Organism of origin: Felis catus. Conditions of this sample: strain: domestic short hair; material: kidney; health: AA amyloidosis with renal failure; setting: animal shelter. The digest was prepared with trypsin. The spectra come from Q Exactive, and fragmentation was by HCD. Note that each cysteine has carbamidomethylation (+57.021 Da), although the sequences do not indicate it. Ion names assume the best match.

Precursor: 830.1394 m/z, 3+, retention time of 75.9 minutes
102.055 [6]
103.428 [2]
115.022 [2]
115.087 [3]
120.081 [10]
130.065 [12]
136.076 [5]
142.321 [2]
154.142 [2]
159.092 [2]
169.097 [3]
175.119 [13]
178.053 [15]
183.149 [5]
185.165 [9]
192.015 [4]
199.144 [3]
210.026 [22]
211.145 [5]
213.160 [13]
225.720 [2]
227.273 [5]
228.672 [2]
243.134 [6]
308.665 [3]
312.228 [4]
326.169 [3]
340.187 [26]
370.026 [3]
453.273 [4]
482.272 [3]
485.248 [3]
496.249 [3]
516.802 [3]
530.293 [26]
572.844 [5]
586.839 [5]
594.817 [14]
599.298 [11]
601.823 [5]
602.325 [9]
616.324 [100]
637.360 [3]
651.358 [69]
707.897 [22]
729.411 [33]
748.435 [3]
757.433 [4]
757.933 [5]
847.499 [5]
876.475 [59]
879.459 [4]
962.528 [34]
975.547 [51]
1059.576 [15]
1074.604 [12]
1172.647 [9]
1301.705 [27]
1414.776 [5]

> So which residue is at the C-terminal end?
Arginine, i.e. R.

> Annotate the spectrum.
102.055 E immonium, 120.081 F immonium, 169.097 internal PA, 175.119 y1, 183.149 internal PI-CO, 185.165 a2, 199.144 internal VV, 211.145 internal PI, 213.160 b2, 243.134 internal IE, 308.665 y5 2+, 312.228 b3, 326.169 internal DPI, 340.187 internal PIE, 453.273 internal PIEL, 530.293 b10 2+, 586.839 b11 2+, 599.298 y5-NH3, 616.324 y5, 651.358 b12 2+, 707.897 b13 2+, 729.411 y6, 748.435 b7, 757.433 b14 2+, 757.933 b14 2+ M+1, 847.499 b8, 876.475 y7, 962.528 b9, 975.547 y8, 1059.576 b10, 1074.604 y9, 1172.647 b11, 1301.705 b12, 1414.776 b13

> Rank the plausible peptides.
LVVIAHDVDPIELVVFLPALCR
Match probability: 99%
Alternatives: none found

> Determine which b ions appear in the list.
b2, b3, b7, b8, b9, b10, b11, b12, b13 and b14.

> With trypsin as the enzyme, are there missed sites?
No site was missed.

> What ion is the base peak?
mz=616.324; ion=y5; description=the last 5 residues (PALCR), charge 1+